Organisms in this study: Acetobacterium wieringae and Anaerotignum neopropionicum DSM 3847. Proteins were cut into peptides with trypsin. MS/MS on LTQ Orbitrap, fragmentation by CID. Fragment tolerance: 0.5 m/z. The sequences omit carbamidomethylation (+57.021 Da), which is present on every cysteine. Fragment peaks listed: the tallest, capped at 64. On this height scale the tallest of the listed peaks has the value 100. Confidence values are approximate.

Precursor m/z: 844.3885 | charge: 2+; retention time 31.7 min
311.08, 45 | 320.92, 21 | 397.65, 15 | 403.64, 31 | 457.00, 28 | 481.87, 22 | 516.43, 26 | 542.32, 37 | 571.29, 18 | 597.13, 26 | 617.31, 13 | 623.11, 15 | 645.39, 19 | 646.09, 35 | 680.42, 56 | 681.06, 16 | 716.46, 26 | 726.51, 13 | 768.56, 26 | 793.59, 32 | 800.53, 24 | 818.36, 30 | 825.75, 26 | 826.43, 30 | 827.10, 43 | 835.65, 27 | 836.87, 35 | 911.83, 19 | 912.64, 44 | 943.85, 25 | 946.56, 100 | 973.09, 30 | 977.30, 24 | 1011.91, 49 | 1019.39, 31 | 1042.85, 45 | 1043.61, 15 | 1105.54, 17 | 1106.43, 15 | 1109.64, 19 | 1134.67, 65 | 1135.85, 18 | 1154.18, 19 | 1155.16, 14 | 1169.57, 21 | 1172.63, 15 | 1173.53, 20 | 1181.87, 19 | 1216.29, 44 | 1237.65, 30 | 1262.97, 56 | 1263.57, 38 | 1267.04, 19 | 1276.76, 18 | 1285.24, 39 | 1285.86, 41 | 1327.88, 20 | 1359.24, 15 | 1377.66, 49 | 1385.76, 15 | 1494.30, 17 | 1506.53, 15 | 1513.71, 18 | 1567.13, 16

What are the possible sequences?
FYDQGMTEAEIVER
Estimated probability: 0.99

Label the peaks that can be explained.
516.43: y4, 645.39: y5, 716.46: y6, 946.56: y8, 1134.67: y10, 1262.97: y11, 1377.66: y12, 311.08: b2, 1172.63: b10, 1285.86: b11, 1513.71: b13, 835.65: prec-H2O(2+), 1135.85: y10 isotope

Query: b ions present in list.
b2, b10, b11 and b13.

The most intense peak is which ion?
That's y8 at m/z 946.56, in other words the last 8 residues (TEAEIVER), charge 1+.

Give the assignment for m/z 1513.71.
The peak at m/z 1513.71 belongs to b13, i.e. the first 13 residues (FYDQGMTEAEIVE), charge 1+.

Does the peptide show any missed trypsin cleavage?
No, none.